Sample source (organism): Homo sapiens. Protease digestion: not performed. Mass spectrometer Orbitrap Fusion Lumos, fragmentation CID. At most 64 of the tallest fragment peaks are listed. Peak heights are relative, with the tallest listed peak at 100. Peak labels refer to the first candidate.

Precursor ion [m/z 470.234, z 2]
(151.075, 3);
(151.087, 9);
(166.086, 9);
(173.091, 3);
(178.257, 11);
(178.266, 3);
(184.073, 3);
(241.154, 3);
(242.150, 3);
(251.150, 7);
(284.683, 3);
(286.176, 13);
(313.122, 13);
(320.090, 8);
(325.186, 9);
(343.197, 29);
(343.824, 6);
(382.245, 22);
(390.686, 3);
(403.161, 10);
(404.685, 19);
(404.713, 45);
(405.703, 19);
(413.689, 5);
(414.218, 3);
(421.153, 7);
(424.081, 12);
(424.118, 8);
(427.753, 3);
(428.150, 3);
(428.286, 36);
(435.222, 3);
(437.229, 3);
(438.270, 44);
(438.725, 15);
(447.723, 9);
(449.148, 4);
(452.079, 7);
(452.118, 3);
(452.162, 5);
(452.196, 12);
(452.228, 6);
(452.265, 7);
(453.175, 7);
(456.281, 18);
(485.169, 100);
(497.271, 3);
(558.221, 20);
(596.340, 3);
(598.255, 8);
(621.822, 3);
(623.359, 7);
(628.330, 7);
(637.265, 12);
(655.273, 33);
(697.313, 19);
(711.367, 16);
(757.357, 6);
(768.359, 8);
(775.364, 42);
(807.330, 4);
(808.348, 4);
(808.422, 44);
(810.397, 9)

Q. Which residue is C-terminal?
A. Leucine or isoleucine, L/I.

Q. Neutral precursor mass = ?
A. The expression (m/z − 1.00728) × 2 evaluates to 938.453 Da.

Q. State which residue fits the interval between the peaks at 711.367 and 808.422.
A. The separation is 97.055, consistent with proline (P) at residue mass 97.053.

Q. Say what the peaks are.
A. y2-H2O (251.150); y3 (382.245); b7^2 (404.685); y7^2 (404.713); y4 (497.271); b5 (558.221); y5 (596.340); y6 (711.367); y7 (808.422)

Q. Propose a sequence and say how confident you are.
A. MPDVDLHL
Confidence in the match: 99%
Also possible: none found
Probably mixed in: TAIGIGDM(+15.99)F [z=2] - y1 (166.086); b2 (173.091); b3 (286.176); y2 (313.122); b4 (343.197); y3 (428.150); b5 (456.281); y4 (485.169); y5 (598.255); b7 (628.330); y6 (655.273); y7 (768.359); b8 (775.364)